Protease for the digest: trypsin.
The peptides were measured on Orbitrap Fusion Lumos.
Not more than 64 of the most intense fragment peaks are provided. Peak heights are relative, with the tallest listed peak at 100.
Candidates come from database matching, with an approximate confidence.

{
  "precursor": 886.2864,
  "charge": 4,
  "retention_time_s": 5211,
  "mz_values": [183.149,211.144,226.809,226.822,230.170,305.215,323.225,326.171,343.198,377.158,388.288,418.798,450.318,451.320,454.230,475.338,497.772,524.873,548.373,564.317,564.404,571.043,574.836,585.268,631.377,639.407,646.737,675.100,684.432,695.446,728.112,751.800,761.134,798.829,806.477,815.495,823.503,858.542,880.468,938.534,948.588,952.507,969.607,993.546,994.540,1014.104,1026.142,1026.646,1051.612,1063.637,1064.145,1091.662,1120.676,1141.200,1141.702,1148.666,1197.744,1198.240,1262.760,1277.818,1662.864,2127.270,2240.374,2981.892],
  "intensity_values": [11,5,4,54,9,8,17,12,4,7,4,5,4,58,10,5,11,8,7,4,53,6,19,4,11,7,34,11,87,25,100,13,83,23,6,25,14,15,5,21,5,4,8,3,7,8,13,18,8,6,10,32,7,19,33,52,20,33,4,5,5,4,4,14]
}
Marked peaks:
ion	m/z
y1 +K[TMTpro]	451.320
y2 +L	564.404
y3 +M	695.446
y4 +Q	823.503
y5 +D	938.534
y6 +L	1051.612
y7 +P	1148.666
y7^2+	574.836
y8^2+ +L	631.377
b2^2+ +[TMTpro]-K[TMTpro]V	418.798
b3^2+ +L	475.338
b4^2+ +V	524.873
b6 +ND	1277.818
b6^2+	639.407
b10^2+	969.607
b10^3+	646.737
b11^2+ +L	1026.142
b11^3+	684.432
b12^2+ +M	1091.662
b12^3+	728.112
b13^2+ +V	1141.200
b13^3+	761.134
b14^2+ +L	1197.744
b14^3+	798.829
y4-NH3	806.477
int(LP-CO)	183.149
int(LP)	211.144
int(PLD)	326.171
int(PLDQ)	454.230
int(PLDQM)	585.268
intact tag	305.215
b11^2+ isotope	1026.646
b13^2+ isotope	1141.702
b14^2+ isotope	1198.240
Best match: [TMTpro]-K[TMTpro]VLVNDK[TMTpro]GGNLMVLPLDQMLK[TMTpro]
Certainty: 0.99
Modified residues: a TMTpro tag on the N-terminus, a TMTpro tag on K1, a TMTpro tag on K7 and a TMTpro tag on K21
Molecular formula: C135[13C]28H281N31[15N]8O41S2
Precursor error: -2.3 ppm
Matched intensity: 75%
Backbone bonds with an ion: 15 of 20
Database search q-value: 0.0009
Stretches of unproven order: K1-V2, N5-D6, K7-N10